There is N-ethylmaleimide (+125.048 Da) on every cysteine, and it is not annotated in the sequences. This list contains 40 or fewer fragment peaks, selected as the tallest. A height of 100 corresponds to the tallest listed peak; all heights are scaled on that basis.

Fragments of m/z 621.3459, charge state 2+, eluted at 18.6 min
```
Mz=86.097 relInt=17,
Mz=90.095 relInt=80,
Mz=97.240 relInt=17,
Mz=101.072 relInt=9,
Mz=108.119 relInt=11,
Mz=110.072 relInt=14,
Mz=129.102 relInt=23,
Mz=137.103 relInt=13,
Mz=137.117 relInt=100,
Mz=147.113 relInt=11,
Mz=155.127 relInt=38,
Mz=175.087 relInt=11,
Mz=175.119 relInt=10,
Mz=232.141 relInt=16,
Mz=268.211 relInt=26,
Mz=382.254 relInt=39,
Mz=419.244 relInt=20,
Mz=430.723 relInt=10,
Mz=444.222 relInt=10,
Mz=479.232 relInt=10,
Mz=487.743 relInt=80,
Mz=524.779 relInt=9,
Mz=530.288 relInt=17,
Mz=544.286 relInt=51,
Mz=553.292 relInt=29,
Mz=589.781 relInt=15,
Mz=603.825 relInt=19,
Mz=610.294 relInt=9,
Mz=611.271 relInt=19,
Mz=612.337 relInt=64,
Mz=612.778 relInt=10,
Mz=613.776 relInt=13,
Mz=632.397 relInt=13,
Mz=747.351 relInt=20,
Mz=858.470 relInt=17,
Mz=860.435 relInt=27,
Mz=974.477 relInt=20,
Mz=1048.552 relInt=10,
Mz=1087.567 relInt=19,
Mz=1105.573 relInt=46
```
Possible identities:
1. K[Label:13C(6)15N(2)]GGETEHINLK[Label:13C(6)15N(2)] (99%)
Mods: a heavy SILAC label on K1 and a heavy SILAC label on K11; Molecular formula: C40[13C]12H88N12[15N]4O18; Backbone bonds with an ion: 7 of 10; Protein's organism: Drosophila melanogaster; Observed mass: 1240.677 Da; Stretches of unproven order: G3-E6
What each peak is: 137.117 is y1-18 | 487.743 is b9^2+ | 612.337 is precursor-18^2+ | 544.286 is b10^2+ | 1105.573 is y10 | 382.254 is y3 | 155.127 is y1 | 553.292 is y10^2+ | 860.435 is b8 | 268.211 is y2 | 974.477 is b9 | 747.351 is b7 | 1087.567 is b10 | 86.097 is immonium L/I | 110.072 is immonium H | 632.397 is y5 | 1048.552 is y9 | 430.723 is b8^2+ | 479.232 is b9-17^2+ | 524.779 is y9^2+ | 610.294 is b6

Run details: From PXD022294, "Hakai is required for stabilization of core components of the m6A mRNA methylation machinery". The sample comes from Drosophila melanogaster. The sample: strain: S2R+; material: cells; silac mix: Hakai knockdown (heavy) vs lacZ control knockdown (light), forward. Protein digestion was performed with trypsin. Acquisition: HCD on Q Exactive Plus.